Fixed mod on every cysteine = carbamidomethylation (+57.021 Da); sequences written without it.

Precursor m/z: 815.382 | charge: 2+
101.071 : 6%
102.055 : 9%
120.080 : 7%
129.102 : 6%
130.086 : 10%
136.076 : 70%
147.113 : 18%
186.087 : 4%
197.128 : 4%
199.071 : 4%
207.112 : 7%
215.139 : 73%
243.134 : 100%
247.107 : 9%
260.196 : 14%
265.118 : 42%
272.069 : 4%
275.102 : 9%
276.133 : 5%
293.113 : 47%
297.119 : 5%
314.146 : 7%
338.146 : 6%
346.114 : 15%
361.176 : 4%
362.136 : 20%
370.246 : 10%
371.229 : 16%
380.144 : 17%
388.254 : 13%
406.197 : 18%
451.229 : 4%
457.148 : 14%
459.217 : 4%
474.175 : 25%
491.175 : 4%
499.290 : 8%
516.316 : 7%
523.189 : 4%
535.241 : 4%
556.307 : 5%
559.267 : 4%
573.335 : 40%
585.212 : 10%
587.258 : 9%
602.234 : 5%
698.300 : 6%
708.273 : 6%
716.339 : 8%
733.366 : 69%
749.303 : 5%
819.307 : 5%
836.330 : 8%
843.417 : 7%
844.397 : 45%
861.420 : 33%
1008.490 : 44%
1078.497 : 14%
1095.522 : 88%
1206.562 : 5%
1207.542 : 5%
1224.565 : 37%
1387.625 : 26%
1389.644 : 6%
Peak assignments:
147.11: y1 +K
260.20: y2 +I
388.25: y3 +Q
516.32: y4 +Q
573.34: y5 +G
733.37: y6 +C
861.42: y7 +Q
1008.49: y8 +F
1095.52: y9 +S
1224.57: y10 +E
1387.63: y11 +Y
243.13: b2 +LE
406.20: b3 +Y
535.24: b4 +E
129.10: y1-H2O
130.09: y1-NH3
370.25: y3-H2O
371.23: y3-NH3
499.29: y4-NH3
556.31: y5-NH3
716.34: y6-NH3
844.40: y7-NH3
1078.50: y9-NH3
1206.56: y10-H2O
1207.54: y10-NH3
215.14: a2
186.09: int GQ
265.12: int EY-CO
275.10: int EY-H2O
276.13: int FQ
293.11: int EY
314.15: int GQQ
346.11: int QCG
362.14: int YES-H2O
380.14: int YES
474.18: int QCGQ
101.07: immonium Q
102.06: immonium E
120.08: immonium F
136.08: immonium Y
Best match: LEYESFQCGQQIK (99%)
Intensity explained: 87% | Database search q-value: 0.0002

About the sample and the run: Protease: trypsin. The peptides were measured on Orbitrap Fusion Lumos.